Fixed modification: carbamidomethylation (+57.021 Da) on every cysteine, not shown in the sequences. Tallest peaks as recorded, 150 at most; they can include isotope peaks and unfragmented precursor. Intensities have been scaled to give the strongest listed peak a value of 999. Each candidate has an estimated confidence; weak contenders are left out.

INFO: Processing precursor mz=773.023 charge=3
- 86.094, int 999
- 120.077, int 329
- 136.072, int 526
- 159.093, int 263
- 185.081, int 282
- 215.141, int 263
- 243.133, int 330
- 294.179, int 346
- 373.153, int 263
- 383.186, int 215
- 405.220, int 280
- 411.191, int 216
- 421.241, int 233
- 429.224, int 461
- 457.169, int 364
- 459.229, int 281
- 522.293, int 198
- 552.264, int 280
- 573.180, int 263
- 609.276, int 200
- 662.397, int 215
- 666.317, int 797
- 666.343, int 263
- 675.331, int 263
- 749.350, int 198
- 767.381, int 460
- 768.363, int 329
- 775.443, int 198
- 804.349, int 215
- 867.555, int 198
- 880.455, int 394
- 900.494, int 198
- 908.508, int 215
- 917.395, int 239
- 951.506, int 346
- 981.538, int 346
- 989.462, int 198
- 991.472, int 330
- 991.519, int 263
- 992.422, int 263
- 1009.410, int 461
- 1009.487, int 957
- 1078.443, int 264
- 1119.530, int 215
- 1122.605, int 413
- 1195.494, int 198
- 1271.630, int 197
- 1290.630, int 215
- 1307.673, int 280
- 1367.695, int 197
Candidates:
* YDLNDMDAAWLELTNEEFK: good, 90%
Calculated monoisotopic mass: 2316.0256 Da; Explained intensity: 36%; From protein: Protein Jade-1 (JADE1, Q6IE81); Location: 141-159; Taxon: Homo sapiens; Measured neutral mass: 2316.047 Da; Residues the ladder does not order: Y1-A9, L13-T14, F18-K19
Fragment annotation: 294.179 = y2 | 552.264 = y4 | 666.317 = y5 | 880.455 = y7 | 1009.487 = y8 | 1009.410 = b9 | 1195.494 = b10 | 405.220 = y3-H2O | 749.350 = y6-H2O | 991.472 = y8-H2O | 1290.630 = y10-H2O | 86.094 = imm L/I | 159.093 = imm W

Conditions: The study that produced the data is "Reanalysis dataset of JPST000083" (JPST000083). The sample was obtained from Homo sapiens. The sample: strain: 414C2 induced pluripotent stem cell line; material: cells. Proteolysis was carried out with trypsin. Instrument: TripleTOF 5600.